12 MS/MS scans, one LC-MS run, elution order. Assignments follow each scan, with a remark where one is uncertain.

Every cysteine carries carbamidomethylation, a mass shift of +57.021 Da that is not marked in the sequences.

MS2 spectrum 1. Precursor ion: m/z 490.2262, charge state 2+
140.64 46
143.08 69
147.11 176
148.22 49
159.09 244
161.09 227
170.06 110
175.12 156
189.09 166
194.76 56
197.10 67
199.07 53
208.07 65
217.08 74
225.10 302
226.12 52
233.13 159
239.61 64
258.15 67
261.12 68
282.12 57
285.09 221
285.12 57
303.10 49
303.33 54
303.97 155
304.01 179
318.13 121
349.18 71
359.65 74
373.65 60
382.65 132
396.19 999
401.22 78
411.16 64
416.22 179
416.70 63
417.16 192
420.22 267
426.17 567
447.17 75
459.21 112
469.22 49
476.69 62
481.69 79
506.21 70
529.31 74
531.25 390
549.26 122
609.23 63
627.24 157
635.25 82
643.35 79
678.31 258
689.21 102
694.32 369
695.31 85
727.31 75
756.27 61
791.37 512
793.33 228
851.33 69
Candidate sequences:
  TSPYDSGPR [0.75]
Matched peaks: 396.19 is y7++, 791.37 is y7+, 531.25 is y5+, 694.32 is y6+, 161.09 is a2+, 416.22 is y4+, 189.09 is b2+, 175.12 is y1+, 258.15 is a3+

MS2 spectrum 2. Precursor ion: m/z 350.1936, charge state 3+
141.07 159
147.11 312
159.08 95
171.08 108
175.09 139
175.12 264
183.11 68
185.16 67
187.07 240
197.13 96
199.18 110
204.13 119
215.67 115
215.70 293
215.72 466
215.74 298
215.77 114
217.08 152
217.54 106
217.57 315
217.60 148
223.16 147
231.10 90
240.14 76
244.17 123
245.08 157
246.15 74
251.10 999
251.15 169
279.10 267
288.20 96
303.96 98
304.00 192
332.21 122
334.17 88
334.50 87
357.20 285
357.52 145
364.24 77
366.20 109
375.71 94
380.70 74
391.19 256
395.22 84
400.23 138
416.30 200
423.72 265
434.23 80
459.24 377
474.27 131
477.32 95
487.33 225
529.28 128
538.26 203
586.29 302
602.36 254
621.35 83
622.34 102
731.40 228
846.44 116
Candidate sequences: not identified
Part of the spectrum fits: MADEDALRK [z=3] - 147.11 is y1+, 416.30 is y3+, 487.33 is y4+, 602.36 is y5+, 731.40 is y6+, 846.44 is y7+

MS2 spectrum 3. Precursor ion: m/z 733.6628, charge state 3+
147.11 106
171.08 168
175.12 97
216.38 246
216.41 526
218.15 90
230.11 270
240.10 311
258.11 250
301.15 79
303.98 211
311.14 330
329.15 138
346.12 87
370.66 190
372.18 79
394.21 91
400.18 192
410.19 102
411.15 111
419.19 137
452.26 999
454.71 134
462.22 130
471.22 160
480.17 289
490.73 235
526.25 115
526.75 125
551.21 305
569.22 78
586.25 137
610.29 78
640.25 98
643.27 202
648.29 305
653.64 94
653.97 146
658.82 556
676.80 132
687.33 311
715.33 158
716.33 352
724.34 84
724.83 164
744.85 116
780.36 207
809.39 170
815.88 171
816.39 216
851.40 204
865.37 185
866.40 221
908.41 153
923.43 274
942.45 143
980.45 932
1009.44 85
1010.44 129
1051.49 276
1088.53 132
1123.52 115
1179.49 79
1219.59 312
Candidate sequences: not identified

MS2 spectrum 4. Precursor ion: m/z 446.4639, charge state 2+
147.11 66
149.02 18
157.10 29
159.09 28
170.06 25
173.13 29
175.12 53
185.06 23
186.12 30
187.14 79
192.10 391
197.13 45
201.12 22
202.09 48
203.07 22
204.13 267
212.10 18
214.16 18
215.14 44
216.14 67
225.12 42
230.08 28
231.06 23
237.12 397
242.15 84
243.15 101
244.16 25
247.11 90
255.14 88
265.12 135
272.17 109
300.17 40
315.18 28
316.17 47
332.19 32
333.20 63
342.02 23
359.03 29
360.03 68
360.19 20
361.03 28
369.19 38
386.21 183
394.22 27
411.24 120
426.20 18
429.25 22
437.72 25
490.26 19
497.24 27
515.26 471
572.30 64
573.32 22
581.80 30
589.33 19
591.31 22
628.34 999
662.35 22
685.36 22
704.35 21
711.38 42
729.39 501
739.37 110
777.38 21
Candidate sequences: unassigned

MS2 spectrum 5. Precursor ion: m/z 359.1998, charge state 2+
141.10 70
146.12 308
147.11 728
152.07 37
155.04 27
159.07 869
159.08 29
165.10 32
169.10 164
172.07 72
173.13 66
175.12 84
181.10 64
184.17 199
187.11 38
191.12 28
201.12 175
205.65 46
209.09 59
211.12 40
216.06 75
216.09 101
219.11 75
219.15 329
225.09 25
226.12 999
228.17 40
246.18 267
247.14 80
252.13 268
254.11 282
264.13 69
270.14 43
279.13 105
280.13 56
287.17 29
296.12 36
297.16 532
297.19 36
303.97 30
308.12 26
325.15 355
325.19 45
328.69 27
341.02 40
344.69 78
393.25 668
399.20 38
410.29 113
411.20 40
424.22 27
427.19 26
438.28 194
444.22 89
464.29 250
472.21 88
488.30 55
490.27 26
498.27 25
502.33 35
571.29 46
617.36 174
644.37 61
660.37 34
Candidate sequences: not identified

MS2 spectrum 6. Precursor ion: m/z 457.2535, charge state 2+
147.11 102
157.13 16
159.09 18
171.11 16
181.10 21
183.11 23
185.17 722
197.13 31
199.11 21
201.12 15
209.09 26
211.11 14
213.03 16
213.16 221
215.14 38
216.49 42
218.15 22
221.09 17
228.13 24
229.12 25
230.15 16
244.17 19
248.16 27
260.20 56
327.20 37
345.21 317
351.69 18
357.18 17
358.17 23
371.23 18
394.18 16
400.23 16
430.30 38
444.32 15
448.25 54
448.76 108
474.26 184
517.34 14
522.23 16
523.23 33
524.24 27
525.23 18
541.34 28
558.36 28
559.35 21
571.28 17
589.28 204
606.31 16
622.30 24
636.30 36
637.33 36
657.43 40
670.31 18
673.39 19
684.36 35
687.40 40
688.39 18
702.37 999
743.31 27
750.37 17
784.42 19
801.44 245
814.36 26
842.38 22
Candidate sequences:
  QPEGLELK [0.70]
Matched peaks: 147.11 is y1+, 260.20 is y2+, 448.25 is parent-H2O++, 636.30 is b6-H2O+, 541.34 is y5-H2O+, 209.09 is b2-NH3+, 559.35 is y5+, 688.39 is y6+, 371.23 is y3-H2O+, 750.37 is b7-NH3+
Looks chimeric with: LVIDEPTK [z=2] - 213.16 is b2+, 248.16 is y2+, 345.21 is y3+, 474.26 is y4+, 589.28 is y5+, 702.37 is y6+, 801.44 is y7+

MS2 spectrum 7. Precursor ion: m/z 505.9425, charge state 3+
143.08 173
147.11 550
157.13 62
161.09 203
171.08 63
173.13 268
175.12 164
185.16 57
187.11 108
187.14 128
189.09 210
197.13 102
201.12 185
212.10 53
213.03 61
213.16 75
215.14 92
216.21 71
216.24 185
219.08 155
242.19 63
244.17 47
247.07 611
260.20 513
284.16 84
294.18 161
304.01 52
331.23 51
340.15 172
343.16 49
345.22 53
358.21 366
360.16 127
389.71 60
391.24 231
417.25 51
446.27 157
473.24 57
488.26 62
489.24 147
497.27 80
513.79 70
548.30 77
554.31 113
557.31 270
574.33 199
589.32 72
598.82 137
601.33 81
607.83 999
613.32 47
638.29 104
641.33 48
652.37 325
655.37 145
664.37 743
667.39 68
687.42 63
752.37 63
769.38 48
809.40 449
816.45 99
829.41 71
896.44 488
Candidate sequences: no peptide assigned

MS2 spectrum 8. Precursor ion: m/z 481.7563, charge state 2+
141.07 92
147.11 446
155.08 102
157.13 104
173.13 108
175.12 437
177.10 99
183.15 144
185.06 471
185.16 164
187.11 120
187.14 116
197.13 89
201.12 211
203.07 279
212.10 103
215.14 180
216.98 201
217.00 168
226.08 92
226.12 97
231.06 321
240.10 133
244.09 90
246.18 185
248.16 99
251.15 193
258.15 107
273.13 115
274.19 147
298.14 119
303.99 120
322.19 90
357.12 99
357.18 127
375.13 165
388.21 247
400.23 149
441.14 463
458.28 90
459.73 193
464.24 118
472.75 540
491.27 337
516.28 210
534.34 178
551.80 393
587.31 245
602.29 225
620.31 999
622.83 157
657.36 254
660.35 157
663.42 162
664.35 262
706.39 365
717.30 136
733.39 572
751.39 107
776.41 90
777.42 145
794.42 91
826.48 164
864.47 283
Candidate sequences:
  QQGDFLVR [0.65]
Matched peaks: 472.75 is parent-H2O++, 175.12 is y1+, 706.39 is y6+, 534.34 is y4+, 274.19 is y2+, 240.10 is b2-NH3+

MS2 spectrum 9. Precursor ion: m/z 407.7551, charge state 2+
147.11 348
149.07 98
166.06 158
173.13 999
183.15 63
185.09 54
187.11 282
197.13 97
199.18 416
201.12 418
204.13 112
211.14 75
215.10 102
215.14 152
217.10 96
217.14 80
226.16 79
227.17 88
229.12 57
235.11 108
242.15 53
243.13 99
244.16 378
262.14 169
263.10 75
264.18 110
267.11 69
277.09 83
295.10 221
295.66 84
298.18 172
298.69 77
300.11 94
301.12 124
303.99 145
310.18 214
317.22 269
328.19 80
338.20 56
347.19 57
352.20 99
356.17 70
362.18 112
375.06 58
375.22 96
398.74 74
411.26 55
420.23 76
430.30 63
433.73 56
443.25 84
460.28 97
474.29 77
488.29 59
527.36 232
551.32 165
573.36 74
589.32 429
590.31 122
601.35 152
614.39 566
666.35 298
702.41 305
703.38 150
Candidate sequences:
  SLSPIIGK [0.90]
Precursor mass error: -0.4 ppm
Backbone bonds with an ion: 6 of 7
Protein match: Erythrocyte membrane protein band 4.1 like 1 (EPB41L1, A0A3Q1MGI4)
Taxon: Bos taurus
Stretches of unproven order: S1-L2
Matched peaks: 173.13 is a2+, 614.39 is y6+, 201.12 is b2+, 147.11 is y1+, 187.11 is y2-NH3+, 317.22 is y3+, 527.36 is y5+, 298.18 is internal-LSP, 204.13 is y2+, 264.18 is y5++, 298.69 is y6-H2O++, 430.30 is y4+, 411.26 is internal-LSPI

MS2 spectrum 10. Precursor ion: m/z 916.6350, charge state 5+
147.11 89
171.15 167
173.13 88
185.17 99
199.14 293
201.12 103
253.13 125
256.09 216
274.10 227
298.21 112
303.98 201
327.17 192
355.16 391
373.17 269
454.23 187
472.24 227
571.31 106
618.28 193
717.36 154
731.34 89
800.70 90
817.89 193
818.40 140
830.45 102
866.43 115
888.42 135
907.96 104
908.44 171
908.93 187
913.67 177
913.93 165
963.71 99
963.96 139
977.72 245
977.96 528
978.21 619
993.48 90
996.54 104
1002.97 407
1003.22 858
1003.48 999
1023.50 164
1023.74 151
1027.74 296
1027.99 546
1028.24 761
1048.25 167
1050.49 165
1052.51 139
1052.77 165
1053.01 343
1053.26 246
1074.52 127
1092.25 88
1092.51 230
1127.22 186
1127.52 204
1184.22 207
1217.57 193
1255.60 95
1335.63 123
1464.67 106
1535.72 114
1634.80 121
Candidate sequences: none found

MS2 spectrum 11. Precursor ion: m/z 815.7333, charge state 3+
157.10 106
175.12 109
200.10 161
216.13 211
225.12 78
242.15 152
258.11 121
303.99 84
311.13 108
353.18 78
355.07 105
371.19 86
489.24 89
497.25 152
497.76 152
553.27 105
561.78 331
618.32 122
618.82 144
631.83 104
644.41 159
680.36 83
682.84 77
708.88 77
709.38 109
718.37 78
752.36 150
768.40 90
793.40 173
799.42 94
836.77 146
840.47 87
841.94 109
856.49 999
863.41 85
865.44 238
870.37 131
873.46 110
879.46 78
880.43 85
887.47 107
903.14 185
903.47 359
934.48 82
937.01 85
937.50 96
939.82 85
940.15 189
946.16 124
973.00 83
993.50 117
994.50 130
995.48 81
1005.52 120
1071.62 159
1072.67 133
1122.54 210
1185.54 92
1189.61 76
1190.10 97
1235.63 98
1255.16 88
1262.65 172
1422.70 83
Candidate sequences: no peptide assigned
Part of the spectrum fits: KLHDEEIQELQAQIQEQHVQIDMDVSKPDLTAALR [z=5] - 175.12 is y1+, 644.41 is y6+, 752.36 is b6+, 856.49 is y8+, 865.44 is b7+, 993.50 is b8+, 1071.62 is y10+, 1122.54 is b9+, 1235.63 is b10+

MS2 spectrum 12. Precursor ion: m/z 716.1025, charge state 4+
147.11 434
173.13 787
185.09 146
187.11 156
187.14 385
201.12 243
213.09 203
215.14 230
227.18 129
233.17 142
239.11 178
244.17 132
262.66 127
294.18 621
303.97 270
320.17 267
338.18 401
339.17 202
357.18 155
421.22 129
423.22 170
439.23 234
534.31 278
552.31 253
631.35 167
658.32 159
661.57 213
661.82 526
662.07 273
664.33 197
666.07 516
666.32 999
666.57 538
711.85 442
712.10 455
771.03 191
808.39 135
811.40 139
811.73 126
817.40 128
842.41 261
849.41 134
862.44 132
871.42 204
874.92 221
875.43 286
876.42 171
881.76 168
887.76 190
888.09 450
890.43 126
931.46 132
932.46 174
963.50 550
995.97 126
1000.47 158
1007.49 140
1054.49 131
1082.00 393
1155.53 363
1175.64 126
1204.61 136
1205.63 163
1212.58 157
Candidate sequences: no reliable match

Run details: Organism of origin: Bos taurus. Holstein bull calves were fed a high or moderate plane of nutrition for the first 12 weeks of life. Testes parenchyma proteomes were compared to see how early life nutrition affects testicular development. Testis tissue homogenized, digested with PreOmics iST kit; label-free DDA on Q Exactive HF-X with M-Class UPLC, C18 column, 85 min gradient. The sample: material: testes parenchyma. Protein digestion was performed with trypsin. The data were collected using HCD fragmentation.